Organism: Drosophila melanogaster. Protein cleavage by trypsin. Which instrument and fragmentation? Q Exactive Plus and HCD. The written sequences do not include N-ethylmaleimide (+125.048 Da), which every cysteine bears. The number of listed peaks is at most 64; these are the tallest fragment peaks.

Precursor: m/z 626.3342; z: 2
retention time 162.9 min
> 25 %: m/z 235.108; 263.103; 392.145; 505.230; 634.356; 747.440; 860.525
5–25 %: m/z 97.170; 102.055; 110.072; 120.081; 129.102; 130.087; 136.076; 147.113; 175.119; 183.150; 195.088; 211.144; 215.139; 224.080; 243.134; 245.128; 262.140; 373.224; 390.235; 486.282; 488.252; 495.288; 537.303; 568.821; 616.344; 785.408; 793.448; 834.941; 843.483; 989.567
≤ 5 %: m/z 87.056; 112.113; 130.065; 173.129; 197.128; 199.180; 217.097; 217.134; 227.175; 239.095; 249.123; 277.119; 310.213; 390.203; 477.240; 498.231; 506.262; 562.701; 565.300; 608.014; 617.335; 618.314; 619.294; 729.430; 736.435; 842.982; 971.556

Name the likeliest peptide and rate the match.
DFELLPFKDK - secure, 99%

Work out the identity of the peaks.
y1 147.113 | y2 262.140 | y3 390.235 | y4 537.303 | y5 634.356 | y6 747.440 | y7 860.525 | y8 989.567 | y8++ 495.288 | y9++ 568.821 | b2 263.103 | b3 392.145 | b4 505.230 | b5 618.314 | y1-H2O 129.102 | y1-NH3 130.087 | y5-H2O 616.344 | y6-H2O 729.430 | y8-H2O 971.556 | y8-H2O++ 486.282 | a2 235.108 | parent-H2O++ 617.335 | int(LP-CO) 183.150 | int(LL-CO) 199.180 | int(LP) 211.144 | int(EL-CO) 215.139 | int(PF-CO) 217.134 | int(LL) 227.175 | int(EL) 243.134 | int(PF) 245.128 | int(FE-CO) 249.123 | int(FE) 277.119 | int(PFK) 373.224 | int(FEL) 390.203 | int(PFKD) 488.252 | Imm-E 102.055 | Imm-F 120.081

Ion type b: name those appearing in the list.
b2, b3, b4 and b5.